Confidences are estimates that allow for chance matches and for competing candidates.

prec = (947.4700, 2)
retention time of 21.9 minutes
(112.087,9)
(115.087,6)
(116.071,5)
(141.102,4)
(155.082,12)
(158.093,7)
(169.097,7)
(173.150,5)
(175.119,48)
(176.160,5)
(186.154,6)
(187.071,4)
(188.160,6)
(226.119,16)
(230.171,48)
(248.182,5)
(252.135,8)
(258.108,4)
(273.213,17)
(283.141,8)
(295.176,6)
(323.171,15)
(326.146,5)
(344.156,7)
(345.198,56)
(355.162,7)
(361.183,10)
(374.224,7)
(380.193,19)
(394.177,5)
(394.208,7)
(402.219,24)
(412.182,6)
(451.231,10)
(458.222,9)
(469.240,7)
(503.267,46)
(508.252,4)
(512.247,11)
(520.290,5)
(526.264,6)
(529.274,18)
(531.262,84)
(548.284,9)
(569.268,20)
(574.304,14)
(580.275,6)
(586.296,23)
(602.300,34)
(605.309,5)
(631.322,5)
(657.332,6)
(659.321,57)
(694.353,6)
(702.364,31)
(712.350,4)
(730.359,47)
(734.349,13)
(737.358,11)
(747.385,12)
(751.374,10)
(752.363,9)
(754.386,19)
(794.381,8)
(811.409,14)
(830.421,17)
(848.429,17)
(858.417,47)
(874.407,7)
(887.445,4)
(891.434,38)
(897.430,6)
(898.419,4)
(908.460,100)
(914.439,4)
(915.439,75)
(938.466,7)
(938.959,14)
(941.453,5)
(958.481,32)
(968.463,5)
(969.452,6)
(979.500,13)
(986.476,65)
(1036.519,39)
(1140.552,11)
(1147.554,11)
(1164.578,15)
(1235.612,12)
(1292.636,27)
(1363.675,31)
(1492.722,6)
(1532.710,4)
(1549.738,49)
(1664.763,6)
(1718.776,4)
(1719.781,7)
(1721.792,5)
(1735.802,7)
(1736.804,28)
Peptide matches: {"[+229.1629]-DGEAGAQGAPGPAGPAGER": "99%"}
Mods: a TMT 6/10/11-plex tag on the N-terminus
Molecular formula: C75[13C]4H125N24[15N]O29
Backbone bonds with an ion: 16 of 18
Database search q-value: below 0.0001
Organism: Mus musculus
Observed mass: 1892.925 Da
Marked peaks: {"immonium R-NH3": 112.087, "int AP-CO": 141.102, "int PG": 155.082, "y1-NH3": 158.093, "int AP": 169.097, "y1": 175.119, "int GE": 187.071, "int GAP": 226.119, "tag ion": 230.171, "int PGP": 252.135, "int GEA": 258.108, "int GAPG": 283.141, "int APGP": 323.171, "y3-NH3": 344.156, "b1": 345.198, "int PAGE": 355.162, "y3": 361.183, "a2": 374.224, "int PGPAG": 380.193, "int PAGPA": 394.208, "b2": 402.219, "int PAGPAG": 451.231, "a3": 503.267, "y5-NH3": 512.247, "y5": 529.274, "b3": 531.262, "y6-NH3": 569.268, "a4": 574.304, "y6": 586.296, "b4": 602.300, "a5": 631.322, "y7": 657.332, "b5": 659.321, "a6": 702.364, "b6-H2O": 712.350, "b6": 730.359, "y8-NH3": 737.358, "y8": 754.386, "y9-NH3": 794.381, "y9": 811.409, "a7": 830.421, "b7": 858.417, "a8": 887.445, "y10-NH3": 891.434, "b8-H2O": 897.430, "b8-NH3": 898.419, "y10": 908.460, "b8": 915.439, "p-H2O²⁺": 938.466, "p-NH3²⁺": 938.959, "a9": 958.481, "b9-H2O": 968.463, "b9-NH3": 969.452, "y11": 979.500, "b9": 986.476, "y12": 1036.519, "b11": 1140.552, "y13-NH3": 1147.554, "y13": 1164.578, "y14": 1235.612, "y15": 1292.636, "y16": 1363.675, "y17": 1492.722, "y18-NH3": 1532.710, "y18": 1549.738}

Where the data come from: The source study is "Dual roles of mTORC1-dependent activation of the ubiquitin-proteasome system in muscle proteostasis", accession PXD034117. Sample from Mus musculus. The sample: material: skeletal muscle. The digestion used trypsin. Acquired on Q Exactive HF.